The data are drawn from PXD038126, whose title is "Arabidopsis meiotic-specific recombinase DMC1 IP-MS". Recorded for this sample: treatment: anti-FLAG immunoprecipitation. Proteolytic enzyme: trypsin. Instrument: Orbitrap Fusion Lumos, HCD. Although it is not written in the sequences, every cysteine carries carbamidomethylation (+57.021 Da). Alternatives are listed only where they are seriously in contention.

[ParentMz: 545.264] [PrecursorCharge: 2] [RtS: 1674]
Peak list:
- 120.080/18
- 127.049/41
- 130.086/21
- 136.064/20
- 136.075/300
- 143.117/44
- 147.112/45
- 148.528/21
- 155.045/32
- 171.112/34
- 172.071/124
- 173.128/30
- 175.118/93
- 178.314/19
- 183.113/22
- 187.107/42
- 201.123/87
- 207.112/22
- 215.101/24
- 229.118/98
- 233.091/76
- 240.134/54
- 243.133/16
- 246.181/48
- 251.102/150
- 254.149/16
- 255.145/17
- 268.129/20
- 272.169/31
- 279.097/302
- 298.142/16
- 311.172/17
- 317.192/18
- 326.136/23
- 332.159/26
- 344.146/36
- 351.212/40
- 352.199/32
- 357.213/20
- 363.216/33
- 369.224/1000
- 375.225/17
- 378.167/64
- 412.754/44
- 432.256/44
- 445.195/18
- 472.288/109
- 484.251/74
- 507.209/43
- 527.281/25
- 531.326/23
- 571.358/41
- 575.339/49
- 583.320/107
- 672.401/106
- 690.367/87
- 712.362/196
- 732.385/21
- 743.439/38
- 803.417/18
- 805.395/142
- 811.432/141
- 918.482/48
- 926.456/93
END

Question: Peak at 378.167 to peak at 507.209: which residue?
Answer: Spacing 129.042 -> glutamate (E), residue mass 129.043.

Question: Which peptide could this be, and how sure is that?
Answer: YDVEVDPPR 99%

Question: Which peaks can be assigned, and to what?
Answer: 136.08 (immonium Y); 175.12 (y(1)); 187.11 (internal DV-CO); 201.12 (internal VE-CO); 215.10 (internal DV); 229.12 (internal VE); 251.10 (a(2)); 255.15 (y(2)-NH3); 272.17 (y(2)); 279.10 (b(2)); 326.14 (internal DVE-H2O); 344.15 (internal DVE); 351.21 (y(3)-H2O); 352.20 (y(3)-NH3); 369.22 (y(3)); 378.17 (b(3)); 484.25 (y(4)); 507.21 (b(4)); 583.32 (y(5)); 712.36 (y(6)); 811.43 (y(7)); 926.46 (y(8))
Another precursor seems to contribute: GNLDDSLEVK/2 at m/z 545.27, with 147.11 (y(1)); 172.07 (b(2)); 246.18 (y(2)); 375.23 (y(3)); 575.34 (y(5)); 690.37 (y(6)); 805.40 (y(7)); 918.48 (y(8))